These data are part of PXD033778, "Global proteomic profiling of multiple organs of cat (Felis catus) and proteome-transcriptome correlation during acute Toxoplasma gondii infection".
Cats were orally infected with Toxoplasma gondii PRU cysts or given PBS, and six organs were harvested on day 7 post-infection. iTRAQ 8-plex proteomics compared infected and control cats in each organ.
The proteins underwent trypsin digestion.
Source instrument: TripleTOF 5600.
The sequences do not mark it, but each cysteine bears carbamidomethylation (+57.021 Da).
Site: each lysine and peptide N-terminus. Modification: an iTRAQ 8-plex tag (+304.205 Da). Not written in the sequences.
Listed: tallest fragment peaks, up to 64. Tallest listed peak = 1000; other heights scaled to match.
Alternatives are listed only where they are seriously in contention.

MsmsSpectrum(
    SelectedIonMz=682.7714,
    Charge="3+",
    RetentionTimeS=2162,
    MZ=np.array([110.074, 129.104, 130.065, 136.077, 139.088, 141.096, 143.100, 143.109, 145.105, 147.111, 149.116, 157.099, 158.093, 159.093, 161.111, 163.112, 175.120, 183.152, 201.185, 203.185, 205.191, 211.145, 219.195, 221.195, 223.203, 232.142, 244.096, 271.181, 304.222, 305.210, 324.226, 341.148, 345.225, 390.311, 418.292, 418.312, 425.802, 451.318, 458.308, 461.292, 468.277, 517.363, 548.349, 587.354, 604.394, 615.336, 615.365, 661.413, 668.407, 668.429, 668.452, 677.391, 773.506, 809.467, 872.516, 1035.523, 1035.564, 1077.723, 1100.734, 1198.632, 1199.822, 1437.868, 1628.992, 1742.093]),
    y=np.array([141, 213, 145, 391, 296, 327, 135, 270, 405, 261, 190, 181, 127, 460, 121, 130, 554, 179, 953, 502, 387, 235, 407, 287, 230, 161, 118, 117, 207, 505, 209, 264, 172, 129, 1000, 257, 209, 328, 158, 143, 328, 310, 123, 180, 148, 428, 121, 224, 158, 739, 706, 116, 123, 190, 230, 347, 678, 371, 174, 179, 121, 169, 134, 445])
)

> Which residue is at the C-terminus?
Arginine, written R.

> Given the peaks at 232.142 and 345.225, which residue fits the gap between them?
Gap of 113.083 observed, consistent with residue mass 113.084 for leucine or isoleucine (L/I).

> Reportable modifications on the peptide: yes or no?
None.

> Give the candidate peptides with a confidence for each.
LVSGWVKPIIIGR
Est. probability: 0.99
Other contenders: none

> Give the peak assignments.
418.292: b1, 668.452: y6, 175.120: y1, 305.210: intact tag, 159.093: W immonium, 517.363: b2, 661.413: b4, 324.226: PII internal, 1100.734: y7, 345.225: y3, 232.142: y2, 458.308: y4, 604.394: b3, 1628.992: y12, 158.093: y1-NH3, 1199.822: y8

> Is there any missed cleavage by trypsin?
It has none.

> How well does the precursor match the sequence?
theoretical_mz=682.7731; error=-2.5 ppm.

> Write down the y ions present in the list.
y1, y2, y3, y4, y6, y7, y8 and y12.